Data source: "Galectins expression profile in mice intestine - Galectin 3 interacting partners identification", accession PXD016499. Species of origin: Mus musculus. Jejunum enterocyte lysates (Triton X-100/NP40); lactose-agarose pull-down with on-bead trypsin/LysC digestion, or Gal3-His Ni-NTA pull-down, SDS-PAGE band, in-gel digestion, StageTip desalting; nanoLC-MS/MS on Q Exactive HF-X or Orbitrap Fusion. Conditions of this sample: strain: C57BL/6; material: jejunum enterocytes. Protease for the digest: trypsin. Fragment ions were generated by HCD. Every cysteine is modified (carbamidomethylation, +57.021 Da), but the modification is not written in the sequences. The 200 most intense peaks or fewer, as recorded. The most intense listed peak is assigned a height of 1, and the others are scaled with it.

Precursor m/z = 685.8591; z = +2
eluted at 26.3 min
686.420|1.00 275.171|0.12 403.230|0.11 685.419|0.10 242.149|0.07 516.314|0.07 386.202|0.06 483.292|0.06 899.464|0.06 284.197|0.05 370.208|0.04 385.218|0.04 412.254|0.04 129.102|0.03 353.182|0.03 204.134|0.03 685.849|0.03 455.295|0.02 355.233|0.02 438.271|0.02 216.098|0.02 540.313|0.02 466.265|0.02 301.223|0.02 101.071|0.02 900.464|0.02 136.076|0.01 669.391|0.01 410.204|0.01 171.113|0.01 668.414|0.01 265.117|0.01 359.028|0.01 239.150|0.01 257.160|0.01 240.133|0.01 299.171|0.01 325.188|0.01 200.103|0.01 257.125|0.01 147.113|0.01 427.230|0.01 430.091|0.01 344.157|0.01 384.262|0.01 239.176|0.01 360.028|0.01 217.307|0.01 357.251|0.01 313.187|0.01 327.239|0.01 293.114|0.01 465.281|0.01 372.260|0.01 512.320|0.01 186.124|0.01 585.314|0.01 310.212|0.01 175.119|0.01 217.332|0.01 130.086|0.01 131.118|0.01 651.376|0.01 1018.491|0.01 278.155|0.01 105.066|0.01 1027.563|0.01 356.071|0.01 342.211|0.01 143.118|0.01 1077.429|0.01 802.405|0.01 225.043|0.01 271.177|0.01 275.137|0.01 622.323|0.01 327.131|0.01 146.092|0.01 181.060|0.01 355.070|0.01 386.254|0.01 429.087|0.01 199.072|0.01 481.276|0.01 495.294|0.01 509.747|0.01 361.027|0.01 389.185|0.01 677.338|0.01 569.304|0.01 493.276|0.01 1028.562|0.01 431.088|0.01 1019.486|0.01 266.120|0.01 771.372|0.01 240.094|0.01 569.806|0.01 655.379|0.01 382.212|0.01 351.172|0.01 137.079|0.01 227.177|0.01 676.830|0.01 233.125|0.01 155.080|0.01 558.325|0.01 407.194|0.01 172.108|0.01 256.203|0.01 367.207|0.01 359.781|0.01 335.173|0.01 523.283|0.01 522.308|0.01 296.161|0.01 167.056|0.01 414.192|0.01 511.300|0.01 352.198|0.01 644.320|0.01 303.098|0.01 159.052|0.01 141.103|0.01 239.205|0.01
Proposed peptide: SQQKPPQGIEMK, 0.90
Calculated mass: 1369.7024 Da
Bonds covered: 8 of 11
Protein: Phosphoacetylglucosamine mutase (Pgm3, Q9CYR6)
Order taken from the database: S1-Q2, Q7-I9
Fragment annotation: immonium Q at 101.071 | y1-H2O+ at 129.102 | y1-NH3+ at 130.086 | y1+ at 147.113 | b2-NH3+ at 199.072 | b2+ at 216.098 | y2+ at 278.155 | b3-NH3+ at 327.131 | b3+ at 344.157 | y6++ at 353.182 | y3-H2O+ at 389.185 | y3+ at 407.194 | b5+ at 569.304 | precursor-NH3++ at 677.338 | y7+ at 802.405 | y8+ at 899.464 | y8+ isotope at 900.464 | y9+ at 1027.563 | y9+ isotope at 1028.562